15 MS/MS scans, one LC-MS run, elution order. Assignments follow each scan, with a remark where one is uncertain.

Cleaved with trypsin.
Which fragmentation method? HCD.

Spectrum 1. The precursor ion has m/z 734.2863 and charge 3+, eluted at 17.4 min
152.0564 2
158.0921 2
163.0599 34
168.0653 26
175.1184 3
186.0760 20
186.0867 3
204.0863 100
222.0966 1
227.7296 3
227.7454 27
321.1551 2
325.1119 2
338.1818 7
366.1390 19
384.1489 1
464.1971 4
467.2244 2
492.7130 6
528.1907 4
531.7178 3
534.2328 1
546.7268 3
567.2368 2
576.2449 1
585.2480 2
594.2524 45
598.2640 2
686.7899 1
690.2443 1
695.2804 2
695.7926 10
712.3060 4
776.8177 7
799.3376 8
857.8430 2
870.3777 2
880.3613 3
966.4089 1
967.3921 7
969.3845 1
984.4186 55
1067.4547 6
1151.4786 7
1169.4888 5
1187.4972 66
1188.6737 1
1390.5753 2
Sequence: N[+1216.4229]ASNMEYR (fairly high)
PTMs: an N-glycan of composition HexNAc2Hex5 on N1; Explained intensity: 78%; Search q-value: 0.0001
Peaks accounted for: 175.1184 = y1 | 338.1818 = y2 | 467.2244 = y3 | 598.2640 = y4 | 712.3060 = y5 | 799.3376 = y6 | 870.3777 = y7 | 186.0867 = b2 | 321.1551 = y2-NH3 | 695.2804 = y5-NH3 | 158.0921 = a2 | 168.0653 = oxonium HexNAc-2H2O | 186.0760 = oxonium HexNAc-H2O | 204.0863 = oxonium HexNAc | 366.1390 = oxonium HexHexNAc | 464.1971 = Y2³⁺ | 492.7130 = Y0²⁺ | 528.1907 = oxonium Hex2HexNAc | 594.2524 = Y1²⁺ | 695.7926 = Y2²⁺ | 776.8177 = Y3²⁺ | 857.8430 = Y4²⁺ | 984.4186 = Y0 | 1187.4972 = Y1 | 1390.5753 = Y2

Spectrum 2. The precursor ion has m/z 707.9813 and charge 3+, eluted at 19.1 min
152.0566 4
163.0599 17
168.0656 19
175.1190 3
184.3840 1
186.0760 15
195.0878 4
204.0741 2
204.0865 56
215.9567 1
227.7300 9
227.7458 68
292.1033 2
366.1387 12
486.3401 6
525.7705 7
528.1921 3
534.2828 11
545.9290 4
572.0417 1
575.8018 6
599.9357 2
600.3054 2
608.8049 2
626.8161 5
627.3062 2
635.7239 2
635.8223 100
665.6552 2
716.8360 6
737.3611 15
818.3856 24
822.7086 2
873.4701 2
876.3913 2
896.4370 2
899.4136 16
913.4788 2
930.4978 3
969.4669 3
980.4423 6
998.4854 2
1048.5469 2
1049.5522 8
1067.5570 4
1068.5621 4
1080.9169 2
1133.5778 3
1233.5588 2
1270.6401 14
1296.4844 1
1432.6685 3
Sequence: HGNASDVVLR, glycosylated (about 1054 Da of glycan, composition uncertain) (fairly high)
Peaks accounted for: 175.1190 = y1 | 486.3401 = y4 | 930.4978 = y9 | 195.0878 = b2 | 913.4788 = y9-NH3 | 292.1033 = b3-NH3 | 168.0656 = oxonium HexNAc-2H2O | 186.0760 = oxonium HexNAc-H2O | 204.0865 = oxonium HexNAc | 366.1387 = oxonium HexHexNAc | 528.1921 = oxonium Hex2HexNAc | 534.2828 = Y0²⁺ | 545.9290 = Y3³⁺ | 635.8223 = Y1²⁺ | 737.3611 = Y2²⁺ | 818.3856 = Y3²⁺ | 899.4136 = Y4²⁺ | 980.4423 = Y5²⁺ | 1067.5570 = Y0 | 1270.6401 = Y1 | 1068.5621 = Y0+i

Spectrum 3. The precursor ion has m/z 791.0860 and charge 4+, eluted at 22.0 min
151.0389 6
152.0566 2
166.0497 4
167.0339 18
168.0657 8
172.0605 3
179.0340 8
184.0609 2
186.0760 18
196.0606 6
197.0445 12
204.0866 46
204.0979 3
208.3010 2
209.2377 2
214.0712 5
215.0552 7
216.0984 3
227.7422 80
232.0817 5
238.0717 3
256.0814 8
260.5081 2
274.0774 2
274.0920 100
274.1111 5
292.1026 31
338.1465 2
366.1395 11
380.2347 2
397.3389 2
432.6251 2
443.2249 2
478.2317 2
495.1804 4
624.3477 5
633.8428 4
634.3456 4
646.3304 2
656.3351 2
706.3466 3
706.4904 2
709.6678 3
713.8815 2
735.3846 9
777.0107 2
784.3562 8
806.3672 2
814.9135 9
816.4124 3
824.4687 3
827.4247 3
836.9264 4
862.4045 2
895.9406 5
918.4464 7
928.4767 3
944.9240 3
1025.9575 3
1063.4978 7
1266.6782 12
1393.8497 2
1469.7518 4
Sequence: no reliable match

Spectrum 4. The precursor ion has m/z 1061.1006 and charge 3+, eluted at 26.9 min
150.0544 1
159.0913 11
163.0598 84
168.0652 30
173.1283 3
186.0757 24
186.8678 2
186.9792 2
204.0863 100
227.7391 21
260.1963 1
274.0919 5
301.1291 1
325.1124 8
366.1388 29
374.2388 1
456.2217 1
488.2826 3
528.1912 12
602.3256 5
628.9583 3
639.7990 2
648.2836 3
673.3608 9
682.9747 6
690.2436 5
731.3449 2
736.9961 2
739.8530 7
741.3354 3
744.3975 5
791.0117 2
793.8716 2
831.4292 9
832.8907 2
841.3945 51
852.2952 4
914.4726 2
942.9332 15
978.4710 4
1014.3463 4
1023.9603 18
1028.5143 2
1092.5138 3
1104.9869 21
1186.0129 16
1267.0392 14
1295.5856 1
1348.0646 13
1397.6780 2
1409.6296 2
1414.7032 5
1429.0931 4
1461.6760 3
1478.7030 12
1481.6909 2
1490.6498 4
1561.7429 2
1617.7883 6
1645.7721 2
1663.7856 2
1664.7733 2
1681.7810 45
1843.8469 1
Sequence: SLWNM[+15.9949]SAANNNIK plus an N-glycan near 1703 Da; its composition is open (fairly high)
Peaks accounted for: 260.1963 = y2 | 374.2388 = y3 | 488.2826 = y4 | 602.3256 = y5 | 673.3608 = y6 | 744.3975 = y7 | 831.4292 = y8 | 978.4710 = y9 | 1092.5138 = y10 | 639.7990 = y11²⁺ | 648.2836 = b5 | 914.4726 = y9-CH4SO | 1028.5143 = y10-CH4SO | 173.1283 = a2 | 168.0652 = oxonium HexNAc-2H2O | 186.0757 = oxonium HexNAc-H2O | 204.0863 = oxonium HexNAc | 366.1388 = oxonium HexHexNAc | 528.1912 = oxonium Hex2HexNAc | 628.9583 = Y2³⁺ | 682.9747 = Y3³⁺ | 736.9961 = Y4³⁺ | 739.8530 = Y0²⁺ | 791.0117 = Y5³⁺ | 841.3945 = Y1²⁺ | 942.9332 = Y2²⁺ | 1023.9603 = Y3²⁺ | 1104.9869 = Y4²⁺ | 1186.0129 = Y5²⁺ | 1478.7030 = Y0 | 1681.7810 = Y1 | 301.1291 = WN internal | 456.2217 = NNNI internal | 159.0913 = imm(W)

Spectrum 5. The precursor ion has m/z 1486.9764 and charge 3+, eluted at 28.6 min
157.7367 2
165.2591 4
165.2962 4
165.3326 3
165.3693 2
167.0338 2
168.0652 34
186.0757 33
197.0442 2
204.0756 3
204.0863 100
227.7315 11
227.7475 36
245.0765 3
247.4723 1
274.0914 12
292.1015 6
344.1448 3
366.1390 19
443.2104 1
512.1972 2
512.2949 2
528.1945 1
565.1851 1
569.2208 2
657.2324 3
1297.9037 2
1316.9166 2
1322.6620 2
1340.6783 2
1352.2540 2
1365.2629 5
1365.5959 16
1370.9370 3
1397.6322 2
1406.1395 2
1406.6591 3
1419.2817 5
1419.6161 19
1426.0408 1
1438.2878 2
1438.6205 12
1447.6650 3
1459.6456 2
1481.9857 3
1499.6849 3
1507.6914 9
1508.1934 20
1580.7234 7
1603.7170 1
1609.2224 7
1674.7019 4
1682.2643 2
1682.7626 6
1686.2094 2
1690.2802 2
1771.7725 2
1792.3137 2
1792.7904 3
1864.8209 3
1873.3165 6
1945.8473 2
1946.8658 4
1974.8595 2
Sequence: EDVVFTC[+57.0215]QVEHDSQPAITENHTVR with an N-glycan of about 1648 Da, composition not settled (fairly high)
Peaks accounted for: 512.2949 = y4 | 245.0765 = b2 | 344.1448 = b3 | 443.2104 = b4 | 1674.7019 = b14 | 1771.7725 = b15 | 168.0652 = oxonium HexNAc-2H2O | 186.0757 = oxonium HexNAc-H2O | 204.0863 = oxonium HexNAc | 366.1390 = oxonium HexHexNAc | 512.1972 = oxonium HexHexNAcFuc | 528.1945 = oxonium Hex2HexNAc | 1406.1395 = Y0²⁺ | 1507.6914 = Y1²⁺ | 1580.7234 = Y1+Fuc²⁺ | 1609.2224 = Y2²⁺ | 1682.2643 = Y2+Fuc²⁺ | 1690.2802 = Y3²⁺ | 1508.1934 = Y1²⁺+i | 1682.7626 = Y2+Fuc²⁺+i

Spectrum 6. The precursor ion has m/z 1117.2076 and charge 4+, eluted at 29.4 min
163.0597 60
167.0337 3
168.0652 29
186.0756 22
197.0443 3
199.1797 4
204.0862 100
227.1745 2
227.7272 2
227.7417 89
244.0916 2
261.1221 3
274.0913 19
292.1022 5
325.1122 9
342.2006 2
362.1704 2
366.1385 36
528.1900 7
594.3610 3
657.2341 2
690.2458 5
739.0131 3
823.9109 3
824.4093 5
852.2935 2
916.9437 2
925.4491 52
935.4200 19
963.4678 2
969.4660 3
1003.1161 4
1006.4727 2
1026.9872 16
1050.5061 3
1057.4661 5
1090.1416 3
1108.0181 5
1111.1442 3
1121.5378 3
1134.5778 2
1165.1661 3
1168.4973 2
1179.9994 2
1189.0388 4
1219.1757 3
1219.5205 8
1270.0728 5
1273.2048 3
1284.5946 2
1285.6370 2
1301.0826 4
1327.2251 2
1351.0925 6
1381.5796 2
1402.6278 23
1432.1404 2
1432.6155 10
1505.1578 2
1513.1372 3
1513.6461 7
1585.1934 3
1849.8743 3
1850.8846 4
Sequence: ILDQAC[+57.0215]GTDNQTYASSC[+57.0215]HLFATK with an N-glycan of about 1865 Da, composition not settled (fairly high)
Peaks accounted for: 963.4678 = y8 | 1050.5061 = y9 | 1121.5378 = y10 | 1284.5946 = y11 | 227.1745 = b2 | 342.2006 = b3 | 1168.4973 = b21-H2O²⁺ | 1219.5205 = b22-NH3²⁺ | 199.1797 = a2 | 168.0652 = oxonium HexNAc-2H2O | 186.0756 = oxonium HexNAc-H2O | 204.0862 = oxonium HexNAc | 366.1385 = oxonium HexHexNAc | 528.1900 = oxonium Hex2HexNAc | 935.4200 = Y1³⁺ | 1003.1161 = Y2³⁺ | 1111.1442 = Y4³⁺ | 1165.1661 = Y5³⁺ | 1301.0826 = Y0²⁺ | 1402.6278 = Y1²⁺ | 1585.1934 = Y3²⁺ | 244.0916 = DQ internal

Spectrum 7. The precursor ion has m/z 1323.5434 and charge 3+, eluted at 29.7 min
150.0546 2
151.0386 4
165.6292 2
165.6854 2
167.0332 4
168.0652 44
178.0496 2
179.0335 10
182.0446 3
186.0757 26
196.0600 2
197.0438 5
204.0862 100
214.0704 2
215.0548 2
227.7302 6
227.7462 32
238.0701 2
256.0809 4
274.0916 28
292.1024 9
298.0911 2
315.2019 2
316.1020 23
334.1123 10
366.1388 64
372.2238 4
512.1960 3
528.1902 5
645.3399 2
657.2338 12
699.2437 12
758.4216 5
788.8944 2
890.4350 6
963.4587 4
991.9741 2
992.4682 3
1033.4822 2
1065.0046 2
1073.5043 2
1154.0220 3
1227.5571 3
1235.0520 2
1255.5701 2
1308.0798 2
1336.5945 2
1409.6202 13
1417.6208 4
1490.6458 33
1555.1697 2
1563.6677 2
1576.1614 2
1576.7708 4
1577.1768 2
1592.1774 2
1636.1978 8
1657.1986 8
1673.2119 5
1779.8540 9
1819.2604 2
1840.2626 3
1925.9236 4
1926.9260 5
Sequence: KN[+2391.8569]STLC[+57.0215]DLC[+57.0215]IGPAK (fairly high)
PTMs: an N-glycan of composition HexNAc5Hex4Fuc1NeuAc2 on N2, carbamidomethylation on C6 and carbamidomethylation on C9; Explained intensity: 61%; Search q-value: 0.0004
Peaks accounted for: 315.2019 = y3 | 372.2238 = y4 | 645.3399 = y6 | 758.4216 = y7 | 1033.4822 = y9 | 168.0652 = oxonium HexNAc-2H2O | 186.0757 = oxonium HexNAc-H2O | 204.0862 = oxonium HexNAc | 274.0916 = oxonium NeuAc-H2O | 292.1024 = oxonium NeuAc | 366.1388 = oxonium HexHexNAc | 512.1960 = oxonium HexHexNAcFuc | 528.1902 = oxonium Hex2HexNAc | 657.2338 = oxonium HexHexNAcNeuAc | 788.8944 = Y0²⁺ | 890.4350 = Y1²⁺ | 963.4587 = Y1+Fuc²⁺ | 991.9741 = Y2²⁺ | 1065.0046 = Y2+Fuc²⁺ | 1154.0220 = Y4²⁺ | 1235.0520 = Y5²⁺ | 1576.7708 = Y0 | 1779.8540 = Y1 | 1925.9236 = Y1+Fuc | 992.4682 = Y2²⁺+i | 1926.9260 = Y1+Fuc+i

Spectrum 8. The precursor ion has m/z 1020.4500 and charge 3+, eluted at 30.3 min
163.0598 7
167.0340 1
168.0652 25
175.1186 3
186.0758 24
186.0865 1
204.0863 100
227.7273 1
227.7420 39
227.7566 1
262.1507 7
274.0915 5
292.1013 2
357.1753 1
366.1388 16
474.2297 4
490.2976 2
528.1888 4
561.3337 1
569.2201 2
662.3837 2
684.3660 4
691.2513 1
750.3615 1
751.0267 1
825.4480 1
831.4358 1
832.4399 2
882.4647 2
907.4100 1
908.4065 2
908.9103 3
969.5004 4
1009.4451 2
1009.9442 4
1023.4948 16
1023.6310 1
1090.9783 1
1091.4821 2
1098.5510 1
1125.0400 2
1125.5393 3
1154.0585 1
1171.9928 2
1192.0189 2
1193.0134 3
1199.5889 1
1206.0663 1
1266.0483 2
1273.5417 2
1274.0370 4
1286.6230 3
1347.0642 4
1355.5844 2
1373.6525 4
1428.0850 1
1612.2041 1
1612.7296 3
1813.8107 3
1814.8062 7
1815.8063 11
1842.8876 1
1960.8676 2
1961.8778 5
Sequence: LENLSSTESGYTATLTR with an N-glycan of about 1216 Da, composition not settled (fairly high)
Peaks accounted for: 175.1186 = y1 | 490.2976 = y4 | 561.3337 = y5 | 662.3837 = y6 | 825.4480 = y7 | 882.4647 = y8 | 969.5004 = y9 | 1098.5510 = y10 | 1199.5889 = y11 | 1286.6230 = y12 | 1373.6525 = y13 | 357.1753 = b3 | 168.0652 = oxonium HexNAc-2H2O | 186.0758 = oxonium HexNAc-H2O | 204.0863 = oxonium HexNAc | 366.1388 = oxonium HexHexNAc | 528.1888 = oxonium Hex2HexNAc | 750.3615 = Y2³⁺ | 1023.4948 = Y1²⁺ | 1125.0400 = Y2²⁺ | 1206.0663 = Y3²⁺ | 1842.8876 = Y0 | 1125.5393 = Y2²⁺+i

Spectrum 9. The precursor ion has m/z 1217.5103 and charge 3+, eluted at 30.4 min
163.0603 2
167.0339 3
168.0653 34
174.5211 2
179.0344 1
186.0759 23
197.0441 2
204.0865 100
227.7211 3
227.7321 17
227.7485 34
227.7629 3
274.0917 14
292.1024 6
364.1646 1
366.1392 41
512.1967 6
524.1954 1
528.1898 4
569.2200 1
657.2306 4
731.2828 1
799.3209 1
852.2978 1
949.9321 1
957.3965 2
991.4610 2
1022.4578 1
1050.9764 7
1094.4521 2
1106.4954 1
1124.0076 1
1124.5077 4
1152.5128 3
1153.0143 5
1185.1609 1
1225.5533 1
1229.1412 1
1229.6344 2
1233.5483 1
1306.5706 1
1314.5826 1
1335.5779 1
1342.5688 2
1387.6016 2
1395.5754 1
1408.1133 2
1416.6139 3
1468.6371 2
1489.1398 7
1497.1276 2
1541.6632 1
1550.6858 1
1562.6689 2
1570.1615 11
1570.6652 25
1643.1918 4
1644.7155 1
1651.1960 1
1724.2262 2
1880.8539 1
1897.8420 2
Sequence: GNGTLITFHSAFQC[+57.0215]C[+57.0215]GK with an N-glycan of about 1753 Da, composition not settled (fairly high)
Peaks accounted for: 364.1646 = y3 | 524.1954 = y4 | 799.3209 = y6 | 957.3965 = y8 | 1094.4521 = y9 | 1342.5688 = y11 | 168.0653 = oxonium HexNAc-2H2O | 186.0759 = oxonium HexNAc-H2O | 204.0865 = oxonium HexNAc | 366.1392 = oxonium HexHexNAc | 512.1967 = oxonium HexHexNAcFuc | 528.1898 = oxonium Hex2HexNAc | 1050.9764 = Y1²⁺ | 1124.0076 = Y1+Fuc²⁺ | 1152.5128 = Y2²⁺ | 1225.5533 = Y2+Fuc²⁺ | 1233.5483 = Y3²⁺ | 1314.5826 = Y4²⁺ | 1153.0143 = Y2²⁺+i

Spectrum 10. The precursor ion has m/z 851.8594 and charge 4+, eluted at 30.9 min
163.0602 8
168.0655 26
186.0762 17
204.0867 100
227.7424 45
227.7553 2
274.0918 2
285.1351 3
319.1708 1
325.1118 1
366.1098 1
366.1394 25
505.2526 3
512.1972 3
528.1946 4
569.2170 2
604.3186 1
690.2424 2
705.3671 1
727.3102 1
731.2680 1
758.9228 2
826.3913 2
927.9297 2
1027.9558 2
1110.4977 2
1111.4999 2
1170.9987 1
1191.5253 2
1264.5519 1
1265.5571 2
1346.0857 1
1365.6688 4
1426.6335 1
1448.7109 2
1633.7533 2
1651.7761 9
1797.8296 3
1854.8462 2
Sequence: ETWNNVTVWGSR with an N-glycan of about 1956 Da, composition not settled (fairly high)
Peaks accounted for: 319.1708 = y3 | 505.2526 = y4 | 604.3186 = y5 | 705.3671 = y6 | 727.3102 = b6-NH3 | 168.0655 = oxonium HexNAc-2H2O | 186.0762 = oxonium HexNAc-H2O | 204.0867 = oxonium HexNAc | 366.1394 = oxonium HexHexNAc | 512.1972 = oxonium HexHexNAcFuc | 528.1946 = oxonium Hex2HexNAc | 826.3913 = Y1²⁺ | 927.9297 = Y2²⁺ | 1170.9987 = Y5²⁺ | 1448.7109 = Y0 | 1651.7761 = Y1 | 1797.8296 = Y1+Fuc | 1854.8462 = Y2

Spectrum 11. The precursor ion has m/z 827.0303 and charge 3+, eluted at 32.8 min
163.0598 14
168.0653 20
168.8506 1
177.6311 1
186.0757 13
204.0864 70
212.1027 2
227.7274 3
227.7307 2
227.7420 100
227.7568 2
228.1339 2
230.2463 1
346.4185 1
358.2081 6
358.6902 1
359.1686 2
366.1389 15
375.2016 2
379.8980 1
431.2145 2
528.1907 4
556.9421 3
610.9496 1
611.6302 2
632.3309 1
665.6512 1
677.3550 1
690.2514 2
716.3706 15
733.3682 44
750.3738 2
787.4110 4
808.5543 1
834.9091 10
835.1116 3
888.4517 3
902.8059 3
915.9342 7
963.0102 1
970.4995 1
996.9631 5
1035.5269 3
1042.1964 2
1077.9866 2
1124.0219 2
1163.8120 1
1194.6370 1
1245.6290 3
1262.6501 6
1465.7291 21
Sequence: IN[+1216.4229]FTAPFNPNK (fairly high)
PTMs: an N-glycan of composition HexNAc2Hex5 on N2; Explained intensity: 62%; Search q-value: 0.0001
Peaks accounted for: 358.2081 = y3 | 716.3706 = y6 | 358.6902 = y6²⁺ | 787.4110 = y7 | 888.4517 = y8 | 1035.5269 = y9 | 228.1339 = b2 | 375.2016 = b3 | 168.0653 = oxonium HexNAc-2H2O | 186.0757 = oxonium HexNAc-H2O | 204.0864 = oxonium HexNAc | 366.1389 = oxonium HexHexNAc | 528.1907 = oxonium Hex2HexNAc | 556.9421 = Y2³⁺ | 733.3682 = Y1²⁺ | 834.9091 = Y2²⁺ | 915.9342 = Y3²⁺ | 996.9631 = Y4²⁺ | 1077.9866 = Y5²⁺ | 1262.6501 = Y0 | 1465.7291 = Y1 | 212.1027 = NP internal | 359.1686 = PFN internal

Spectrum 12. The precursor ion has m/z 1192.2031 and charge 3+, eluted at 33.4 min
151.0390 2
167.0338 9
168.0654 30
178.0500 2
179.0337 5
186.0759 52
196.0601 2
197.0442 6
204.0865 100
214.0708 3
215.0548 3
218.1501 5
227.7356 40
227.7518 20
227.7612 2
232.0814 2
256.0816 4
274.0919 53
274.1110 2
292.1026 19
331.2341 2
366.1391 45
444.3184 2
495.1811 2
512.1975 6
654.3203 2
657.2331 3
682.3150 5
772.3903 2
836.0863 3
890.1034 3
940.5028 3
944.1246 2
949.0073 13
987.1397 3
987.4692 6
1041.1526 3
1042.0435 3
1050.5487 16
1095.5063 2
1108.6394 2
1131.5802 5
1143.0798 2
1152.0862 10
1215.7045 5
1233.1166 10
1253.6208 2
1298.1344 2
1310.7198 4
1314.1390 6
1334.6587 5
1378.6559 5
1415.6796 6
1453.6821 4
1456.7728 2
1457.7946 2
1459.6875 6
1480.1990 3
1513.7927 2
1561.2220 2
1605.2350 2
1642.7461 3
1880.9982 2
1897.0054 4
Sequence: no peptide assigned

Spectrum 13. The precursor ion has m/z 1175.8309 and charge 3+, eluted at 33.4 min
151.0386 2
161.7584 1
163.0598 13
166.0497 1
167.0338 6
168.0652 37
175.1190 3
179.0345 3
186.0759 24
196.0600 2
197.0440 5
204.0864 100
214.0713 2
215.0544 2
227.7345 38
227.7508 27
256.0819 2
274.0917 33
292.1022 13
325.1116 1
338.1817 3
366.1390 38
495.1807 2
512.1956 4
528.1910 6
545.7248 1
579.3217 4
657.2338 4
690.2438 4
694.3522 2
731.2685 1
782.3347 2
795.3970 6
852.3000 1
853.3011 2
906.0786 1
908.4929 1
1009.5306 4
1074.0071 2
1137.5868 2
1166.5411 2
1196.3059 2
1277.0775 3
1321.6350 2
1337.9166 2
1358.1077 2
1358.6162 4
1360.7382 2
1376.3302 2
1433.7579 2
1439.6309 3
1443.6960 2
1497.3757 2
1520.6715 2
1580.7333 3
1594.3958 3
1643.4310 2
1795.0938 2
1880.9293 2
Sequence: LEDFNYNNQTITDQIYR, glycosylated (about 1378 Da of glycan, composition uncertain) (fairly high)
Peaks accounted for: 175.1190 = y1 | 338.1817 = y2 | 579.3217 = y4 | 694.3522 = y5 | 795.3970 = y6 | 1009.5306 = y8 | 1137.5868 = y9 | 782.3347 = b6 | 168.0652 = oxonium HexNAc-2H2O | 186.0759 = oxonium HexNAc-H2O | 204.0864 = oxonium HexNAc | 366.1390 = oxonium HexHexNAc | 528.1910 = oxonium Hex2HexNAc | 1074.0071 = Y0²⁺ | 1277.0775 = Y2²⁺ | 1358.1077 = Y3²⁺ | 1358.6162 = Y3²⁺+i

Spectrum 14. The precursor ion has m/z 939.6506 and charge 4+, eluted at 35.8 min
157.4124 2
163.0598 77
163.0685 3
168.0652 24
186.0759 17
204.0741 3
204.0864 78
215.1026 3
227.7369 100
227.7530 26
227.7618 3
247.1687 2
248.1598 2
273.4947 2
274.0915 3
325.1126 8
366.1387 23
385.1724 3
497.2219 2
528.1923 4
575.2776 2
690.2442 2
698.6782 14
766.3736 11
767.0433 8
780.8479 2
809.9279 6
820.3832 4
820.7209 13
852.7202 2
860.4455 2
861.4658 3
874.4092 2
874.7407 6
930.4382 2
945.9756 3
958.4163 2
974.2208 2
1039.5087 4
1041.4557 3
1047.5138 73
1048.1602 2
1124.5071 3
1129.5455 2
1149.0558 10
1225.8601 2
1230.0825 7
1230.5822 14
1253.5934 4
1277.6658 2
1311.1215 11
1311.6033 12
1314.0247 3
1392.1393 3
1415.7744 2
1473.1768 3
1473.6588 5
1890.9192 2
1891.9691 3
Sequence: VDC[+57.0215]TPLMHSLVYN[+1864.6342]LTK (fairly high)
PTMs: carbamidomethylation on C3 and an N-glycan of composition HexNAc2Hex9 on N13; Explained intensity: 50%; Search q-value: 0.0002
Peaks accounted for: 248.1598 = y2 | 1415.7744 = y12 | 215.1026 = b2 | 1041.4557 = b9 | 1253.5934 = b11 | 168.0652 = oxonium HexNAc-2H2O | 186.0759 = oxonium HexNAc-H2O | 204.0864 = oxonium HexNAc | 366.1387 = oxonium HexHexNAc | 528.1923 = oxonium Hex2HexNAc | 698.6782 = Y1³⁺ | 766.3736 = Y2³⁺ | 820.3832 = Y3³⁺ | 874.4092 = Y4³⁺ | 945.9756 = Y0²⁺ | 1047.5138 = Y1²⁺ | 1149.0558 = Y2²⁺ | 1230.0825 = Y3²⁺ | 1311.1215 = Y4²⁺ | 1392.1393 = Y5²⁺ | 1890.9192 = Y0 | 874.7407 = Y4³⁺+i | 1230.5822 = Y3²⁺+i

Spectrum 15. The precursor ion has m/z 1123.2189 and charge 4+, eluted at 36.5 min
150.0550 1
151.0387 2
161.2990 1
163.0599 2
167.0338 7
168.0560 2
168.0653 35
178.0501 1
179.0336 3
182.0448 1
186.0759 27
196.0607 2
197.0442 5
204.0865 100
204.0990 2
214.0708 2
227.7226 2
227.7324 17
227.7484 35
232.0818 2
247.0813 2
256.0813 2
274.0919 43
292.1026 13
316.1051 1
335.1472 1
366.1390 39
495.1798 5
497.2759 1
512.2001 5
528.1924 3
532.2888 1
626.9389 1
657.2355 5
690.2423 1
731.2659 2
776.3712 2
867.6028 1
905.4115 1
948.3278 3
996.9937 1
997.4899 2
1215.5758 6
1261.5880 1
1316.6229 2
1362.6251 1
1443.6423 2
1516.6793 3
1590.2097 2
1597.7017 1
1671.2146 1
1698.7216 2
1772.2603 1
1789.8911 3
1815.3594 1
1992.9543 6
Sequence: FLNVTPNVEVNVEC[+57.0215]R carrying about 2700 Da of N-glycan of unsettled composition (fairly high)
Peaks accounted for: 335.1472 = y2 | 776.3712 = y6 | 905.4115 = y7 | 1215.5758 = y10 | 1316.6229 = y11 | 997.4899 = b9-NH3 | 168.0653 = oxonium HexNAc-2H2O | 186.0759 = oxonium HexNAc-H2O | 204.0865 = oxonium HexNAc | 274.0919 = oxonium NeuAc-H2O | 292.1026 = oxonium NeuAc | 366.1390 = oxonium HexHexNAc | 512.2001 = oxonium HexHexNAcFuc | 528.1924 = oxonium Hex2HexNAc | 657.2355 = oxonium HexHexNAcNeuAc | 996.9937 = Y1²⁺ | 1789.8911 = Y0 | 1992.9543 = Y1